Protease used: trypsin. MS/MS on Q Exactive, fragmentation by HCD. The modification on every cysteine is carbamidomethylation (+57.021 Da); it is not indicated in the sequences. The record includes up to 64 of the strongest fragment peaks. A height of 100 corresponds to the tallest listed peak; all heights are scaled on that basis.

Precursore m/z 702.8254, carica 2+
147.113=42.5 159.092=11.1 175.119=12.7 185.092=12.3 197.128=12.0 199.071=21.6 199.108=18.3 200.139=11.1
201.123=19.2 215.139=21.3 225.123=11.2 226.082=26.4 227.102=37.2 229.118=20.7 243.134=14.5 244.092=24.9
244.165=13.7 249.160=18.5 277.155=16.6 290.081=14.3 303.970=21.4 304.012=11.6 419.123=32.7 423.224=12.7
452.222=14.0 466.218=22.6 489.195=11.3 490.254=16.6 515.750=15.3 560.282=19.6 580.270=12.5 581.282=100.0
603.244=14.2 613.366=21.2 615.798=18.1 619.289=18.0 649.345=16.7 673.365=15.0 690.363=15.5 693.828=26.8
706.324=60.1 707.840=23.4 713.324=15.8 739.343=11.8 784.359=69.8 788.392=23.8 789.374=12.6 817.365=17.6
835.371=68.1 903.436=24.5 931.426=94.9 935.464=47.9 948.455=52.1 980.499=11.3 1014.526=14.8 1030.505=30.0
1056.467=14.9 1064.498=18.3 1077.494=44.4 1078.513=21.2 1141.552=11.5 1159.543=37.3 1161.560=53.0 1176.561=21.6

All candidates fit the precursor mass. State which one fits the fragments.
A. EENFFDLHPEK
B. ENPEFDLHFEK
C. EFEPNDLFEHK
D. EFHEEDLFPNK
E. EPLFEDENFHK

Candidate B. Matched b and y ions stand at 1 for A, 10 for B, 4 for C, 1 for D and 2 for E.

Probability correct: 0.99
Annotated peaks: y1 at 147.113 | b2-H2O at 226.082 | b2 at 244.092 | y3 at 423.224 | int PEFD at 489.195 | y4 at 560.282 | y9^2 at 581.282 | y5 at 673.365 | int PEFDLH at 739.343 | y6 at 788.392 | y7 at 935.464 | y8 at 1064.498 | y9 at 1161.560